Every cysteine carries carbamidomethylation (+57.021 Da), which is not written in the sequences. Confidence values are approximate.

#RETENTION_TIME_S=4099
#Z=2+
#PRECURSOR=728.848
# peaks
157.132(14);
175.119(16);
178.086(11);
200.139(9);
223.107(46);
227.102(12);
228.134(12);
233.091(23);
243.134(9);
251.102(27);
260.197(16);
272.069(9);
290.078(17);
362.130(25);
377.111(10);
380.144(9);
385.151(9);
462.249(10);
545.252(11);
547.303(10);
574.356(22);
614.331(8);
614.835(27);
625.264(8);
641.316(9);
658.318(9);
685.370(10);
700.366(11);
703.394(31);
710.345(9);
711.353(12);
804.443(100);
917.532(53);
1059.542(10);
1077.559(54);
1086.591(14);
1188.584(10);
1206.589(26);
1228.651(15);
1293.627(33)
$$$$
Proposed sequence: YSECLTESNLIK
Assignment confidence: very strong
Measured neutral mass: 1455.681 Da; Residues the ladder does not order: S8-L10, I11-K12
Peak labels: [(260.197, "y2"), (574.356, "y5"), (703.394, "y6"), (804.443, "y7"), (917.532, "y8"), (1077.559, "y9"), (1206.589, "y10"), (1293.627, "y11"), (251.102, "b2"), (380.144, "b3"), (1059.542, "y9-18"), (1188.584, "y10-18"), (233.091, "b2-18"), (362.130, "b3-18"), (223.107, "a2"), (200.139, "internal NL-28"), (228.134, "internal NL"), (272.069, "internal EC-18"), (290.078, "internal EC"), (377.111, "internal SEC")]

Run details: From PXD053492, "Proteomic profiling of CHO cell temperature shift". Material from Cricetulus griseus was analysed. Sample details: strain: CHO-K1 (monoclonal antibody producing); material: cells; medium: SFM-II; treatment: temperature shift to 31 °C. The proteins were cleaved with trypsin. Instrument = Orbitrap Eclipse; fragmentation = HCD.